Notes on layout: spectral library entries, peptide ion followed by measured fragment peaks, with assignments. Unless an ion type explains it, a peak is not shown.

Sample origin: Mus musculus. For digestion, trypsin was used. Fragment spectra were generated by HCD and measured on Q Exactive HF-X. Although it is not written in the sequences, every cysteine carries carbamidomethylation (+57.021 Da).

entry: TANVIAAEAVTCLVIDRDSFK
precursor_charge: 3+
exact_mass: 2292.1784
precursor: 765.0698
x: [102.056,120.081,129.103,145.097,147.113,173.092,272.125,287.136,358.210,386.204,499.289,652.340,762.400,826.920,862.438,897.957,954.500,1004.034,1061.061,1353.680]
abundance: [20.2,70.3,83.0,41.0,21.7,42.6,13.7,66.9,35.5,43.2,49.2,18.0,16.1,19.1,47.4,90.1,100.0,15.7,15.2,21.1]
ann: ["immonium E","immonium F","y1-H2O","a2","y1","b2","internal-AAE","b3","a4","b4","b5","y5","y13^2","y14^2","y15^2","y16^2","y17^2","y18^2","y19^2","y11"]
Chance of being right: 99%

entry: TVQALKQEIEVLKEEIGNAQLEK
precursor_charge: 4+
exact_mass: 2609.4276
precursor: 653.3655
x: [101.072,102.056,129.103,130.087,147.113,173.129,200.102,201.124,229.119,258.146,276.159,329.182,517.303,588.336,629.834,630.338,732.414,742.373,759.401,761.421,791.923,792.431,800.429,804.111,856.966,857.469,872.480,898.496,1001.525,1130.564]
abundance: [16.3,12.4,55.9,5.3,14.6,100.0,5.5,33.0,10.2,5.3,5.5,7.7,6.5,5.7,8.4,9.2,8.1,8.4,28.0,14.0,5.4,7.3,14.4,16.4,5.7,7.5,7.7,11.7,10.8,11.2]
ann: ["immonium Q","immonium E","y1-H2O","y1-NH3","y1","a2","internal-QA","b2","internal-EV","y2-H2O","y2","b3","y4","y5","y11^2","y11^2 iso1","b13-NH3^2","y7-NH3","y7","y20^3","y14-NH3^2","y14-NH3^2 iso1","y14^2","y21^3","y15^2","y15^2 iso1","y8","b8","y9","y10"]
Chance of being right: 99%